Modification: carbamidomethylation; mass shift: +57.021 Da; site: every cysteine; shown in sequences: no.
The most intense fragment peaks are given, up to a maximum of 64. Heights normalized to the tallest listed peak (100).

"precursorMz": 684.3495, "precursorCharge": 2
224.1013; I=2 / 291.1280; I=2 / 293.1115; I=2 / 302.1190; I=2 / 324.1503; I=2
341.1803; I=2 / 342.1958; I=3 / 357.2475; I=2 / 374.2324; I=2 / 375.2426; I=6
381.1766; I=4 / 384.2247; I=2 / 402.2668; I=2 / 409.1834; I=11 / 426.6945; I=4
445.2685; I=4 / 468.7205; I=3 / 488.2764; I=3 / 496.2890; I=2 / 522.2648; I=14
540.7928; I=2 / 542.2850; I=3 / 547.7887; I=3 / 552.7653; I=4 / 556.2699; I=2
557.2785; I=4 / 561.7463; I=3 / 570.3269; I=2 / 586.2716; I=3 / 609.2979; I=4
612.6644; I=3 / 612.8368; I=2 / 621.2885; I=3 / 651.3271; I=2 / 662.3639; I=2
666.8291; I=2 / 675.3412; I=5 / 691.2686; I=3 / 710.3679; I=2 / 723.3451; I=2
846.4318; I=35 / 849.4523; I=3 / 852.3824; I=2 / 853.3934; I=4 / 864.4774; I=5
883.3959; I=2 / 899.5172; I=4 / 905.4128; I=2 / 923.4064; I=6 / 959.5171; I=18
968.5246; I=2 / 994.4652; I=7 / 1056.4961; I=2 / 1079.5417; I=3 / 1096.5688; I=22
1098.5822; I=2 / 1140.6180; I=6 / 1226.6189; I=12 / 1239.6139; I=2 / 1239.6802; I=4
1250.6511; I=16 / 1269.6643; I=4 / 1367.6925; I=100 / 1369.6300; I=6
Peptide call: AAEHLSQDAALGGK 0.99
Modifications: none | Elemental formula: C57H94N18O21 | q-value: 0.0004 | From protein: Sterol-4-alpha-carboxylate 3-dehydrogenase, decarboxylating (Nsdhl, Q9R1J0) | Protein positions: 239-252 | Taxon: Mus musculus | Peptide ends: one end was not made by the enzyme
Annotated peaks: {"y4+": 374.2324, "b4+": 409.1834, "b8++": 426.6945, "y5+": 445.2685, "b5+": 522.2648, "b6+": 609.2979, "precursor-H2O++": 675.3412, "y9+": 846.4318, "b8+": 852.3824, "b9-H2O+": 905.4128, "b9+": 923.4064, "y10+": 959.5171, "b10+": 994.4652, "y11-NH3+": 1079.5417, "y11+": 1096.5688, "precursor+": 1367.6925}

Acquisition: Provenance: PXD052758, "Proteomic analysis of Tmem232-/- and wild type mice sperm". The sample material stems from Mus musculus. Sample conditions: material: sperm from caudal epididymis; time: 8 weeks old; multiplexed genotypes: Tmem232 knockout and wild type. enzyme=trypsin. Instrument: timsTOF Pro. Note that fragments of known charge are reported as if singly charged.